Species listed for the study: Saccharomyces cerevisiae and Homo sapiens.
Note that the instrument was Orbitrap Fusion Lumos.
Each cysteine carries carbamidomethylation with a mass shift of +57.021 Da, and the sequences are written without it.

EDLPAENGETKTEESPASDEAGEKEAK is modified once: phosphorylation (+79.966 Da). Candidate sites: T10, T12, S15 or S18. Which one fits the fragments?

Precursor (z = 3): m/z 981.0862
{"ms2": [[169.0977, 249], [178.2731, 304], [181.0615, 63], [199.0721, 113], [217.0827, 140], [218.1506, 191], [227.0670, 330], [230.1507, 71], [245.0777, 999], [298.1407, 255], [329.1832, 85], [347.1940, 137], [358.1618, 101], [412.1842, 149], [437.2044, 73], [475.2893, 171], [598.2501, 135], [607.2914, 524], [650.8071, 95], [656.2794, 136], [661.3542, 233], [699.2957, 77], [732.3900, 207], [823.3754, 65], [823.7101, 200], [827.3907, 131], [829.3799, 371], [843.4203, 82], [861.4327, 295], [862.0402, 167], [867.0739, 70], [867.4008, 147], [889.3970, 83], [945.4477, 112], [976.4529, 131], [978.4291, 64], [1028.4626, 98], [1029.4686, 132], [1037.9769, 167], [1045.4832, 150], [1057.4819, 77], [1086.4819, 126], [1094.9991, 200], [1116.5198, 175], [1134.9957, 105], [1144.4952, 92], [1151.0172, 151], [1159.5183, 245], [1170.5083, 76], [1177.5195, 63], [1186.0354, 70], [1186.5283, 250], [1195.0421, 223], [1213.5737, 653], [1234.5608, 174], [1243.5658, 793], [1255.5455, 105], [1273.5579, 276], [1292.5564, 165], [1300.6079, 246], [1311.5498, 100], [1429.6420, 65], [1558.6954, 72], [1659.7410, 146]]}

Modified at S18: EDLPAENGETKTEESPAS(ph)DEAGEKEAK. The signal assigned to y12++ at 656.2794 and y12 at 1311.5498 is compatible with S18 and not with S15. For y12++ at 656.2794 and y12 at 1311.5498, S18 gives a match and placement on T12 gives none. With the modification on S18 there is a fit to y12++ at 656.2794 and y12 at 1311.5498; with it on T10 there is not.

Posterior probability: 99%
Marked peaks:
ion	m/z
internal PA	169.0977
a2	217.0827
y2	218.1506
b2-H2O	227.0670
internal TK	230.1507
b2	245.0777
internal PAE	298.1407
y3-H2O	329.1832
y3	347.1940
b3	358.1618
internal PAEN	412.1842
b4-H2O	437.2044
y4	475.2893
internal PAENGE	598.2501
y12-H3PO4++	607.2914
y13-H3PO4++	650.8071
y12++	656.2794
y6	661.3542
y7	732.3900
y8-H2O	843.4203
y8	861.4327
y24+++	862.0402
y9	976.4529
y20-H3PO4++	1037.9769
y10-H3PO4	1045.4832
y21-H3PO4++	1094.9991
y11-H3PO4	1116.5198
y22-H3PO4++	1159.5183
y23-H3PO4++	1195.0421
y12-H3PO4	1213.5737
y24-H3PO4++	1243.5658
y24++	1292.5564
y13-H3PO4	1300.6079
y12	1311.5498
y14-H3PO4	1429.6420
y15-H3PO4	1558.6954
y16-H3PO4	1659.7410